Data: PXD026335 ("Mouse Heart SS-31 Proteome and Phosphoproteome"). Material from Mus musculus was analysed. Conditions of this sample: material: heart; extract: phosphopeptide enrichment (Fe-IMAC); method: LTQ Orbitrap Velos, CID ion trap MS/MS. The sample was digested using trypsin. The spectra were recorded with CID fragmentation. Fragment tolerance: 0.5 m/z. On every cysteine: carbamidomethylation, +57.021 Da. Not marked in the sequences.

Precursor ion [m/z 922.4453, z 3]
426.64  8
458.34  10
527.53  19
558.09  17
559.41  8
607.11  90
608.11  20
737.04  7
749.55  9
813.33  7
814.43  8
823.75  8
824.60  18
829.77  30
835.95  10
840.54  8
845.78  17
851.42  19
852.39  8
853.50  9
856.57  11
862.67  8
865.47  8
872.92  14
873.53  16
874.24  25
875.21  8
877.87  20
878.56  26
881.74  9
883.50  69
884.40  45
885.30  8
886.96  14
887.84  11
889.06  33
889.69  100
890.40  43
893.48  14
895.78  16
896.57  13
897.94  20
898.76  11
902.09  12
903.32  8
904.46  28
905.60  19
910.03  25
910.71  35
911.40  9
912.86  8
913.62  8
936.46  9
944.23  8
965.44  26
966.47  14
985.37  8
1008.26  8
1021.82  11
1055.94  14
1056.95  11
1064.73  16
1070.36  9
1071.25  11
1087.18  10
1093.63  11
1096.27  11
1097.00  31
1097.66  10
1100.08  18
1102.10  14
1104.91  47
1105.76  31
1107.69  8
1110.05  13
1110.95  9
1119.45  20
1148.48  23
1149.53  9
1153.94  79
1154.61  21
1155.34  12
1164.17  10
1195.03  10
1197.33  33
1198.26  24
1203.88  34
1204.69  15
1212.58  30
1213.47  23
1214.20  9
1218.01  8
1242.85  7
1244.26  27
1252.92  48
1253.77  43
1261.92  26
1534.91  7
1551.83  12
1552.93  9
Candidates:
- LQESPS(ph)LSALSETQ(deam)PPS(ph)PARPSVPK as its M+1 isotope, 0.80
Neutral mass: 2764.314 Da (M+1 peak)
Fragment annotation:
y8^2 426.64
b4 458.34
y11^2 607.11
y15^2 829.77
y8 851.42
y8+i 852.39
b16^2 874.24
p-H3PO4^3 889.69
b8-H2O 904.46
b8-H2O+i 905.60
y18^2 or a9 965.44
b20^2 or b21-H3PO4^2 1119.45
y21^2 1153.94
y22^2 1197.33
y11 1212.58
y11+i 1213.47
b15-H3PO4 1551.83
b15-H3PO4+i 1552.93